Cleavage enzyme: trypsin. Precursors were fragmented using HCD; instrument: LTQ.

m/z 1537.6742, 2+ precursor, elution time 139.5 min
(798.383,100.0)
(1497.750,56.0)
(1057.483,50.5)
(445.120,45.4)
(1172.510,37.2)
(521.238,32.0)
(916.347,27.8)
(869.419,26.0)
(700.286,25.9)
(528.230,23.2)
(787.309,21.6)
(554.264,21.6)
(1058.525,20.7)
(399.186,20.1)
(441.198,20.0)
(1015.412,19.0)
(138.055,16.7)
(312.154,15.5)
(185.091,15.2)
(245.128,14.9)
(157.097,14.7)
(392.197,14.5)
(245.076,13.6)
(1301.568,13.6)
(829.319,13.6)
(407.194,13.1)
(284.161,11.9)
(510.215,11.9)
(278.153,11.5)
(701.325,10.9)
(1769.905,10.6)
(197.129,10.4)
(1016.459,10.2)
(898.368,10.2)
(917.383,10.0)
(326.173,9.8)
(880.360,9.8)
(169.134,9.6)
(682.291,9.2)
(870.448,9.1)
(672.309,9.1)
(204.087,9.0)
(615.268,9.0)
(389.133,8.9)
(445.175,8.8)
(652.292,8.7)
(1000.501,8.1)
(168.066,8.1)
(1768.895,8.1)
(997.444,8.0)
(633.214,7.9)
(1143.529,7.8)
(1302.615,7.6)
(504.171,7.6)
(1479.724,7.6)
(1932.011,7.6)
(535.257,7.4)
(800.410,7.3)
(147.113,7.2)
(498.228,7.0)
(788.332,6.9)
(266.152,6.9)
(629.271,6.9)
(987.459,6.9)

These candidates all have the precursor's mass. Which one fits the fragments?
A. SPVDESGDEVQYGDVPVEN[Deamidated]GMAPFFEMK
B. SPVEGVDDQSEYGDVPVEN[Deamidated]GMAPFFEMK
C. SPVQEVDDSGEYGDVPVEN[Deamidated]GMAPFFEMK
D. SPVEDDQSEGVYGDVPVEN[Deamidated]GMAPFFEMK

Answer: A
Number of matched b and y ions: 18 for A, 13 for B, 13 for C and 14 for D.

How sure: 99%
Peaks accounted for: {"y1": 147.113, "y2": 278.153, "y3": 407.194, "y4": 554.264, "y5": 701.325, "y6": 798.383, "y7": 869.419, "y9": 1057.483, "y10": 1172.510, "y11": 1301.568, "b2": 185.091, "b3": 284.161, "b4": 399.186, "b5": 528.230, "b6": 615.268, "b8": 787.309, "b9": 916.347, "b10": 1015.412, "b3-H2O": 266.152, "b5-H2O": 510.215, "a2": 157.097, "int PV-CO": 169.134, "int PV": 197.129, "int DE": 245.076, "int PF": 245.128, "int PVD": 312.154, "int PVE": 326.173, "int DESG": 389.133, "int PFF": 392.197, "int PVDE": 441.198, "int PFFE": 521.238}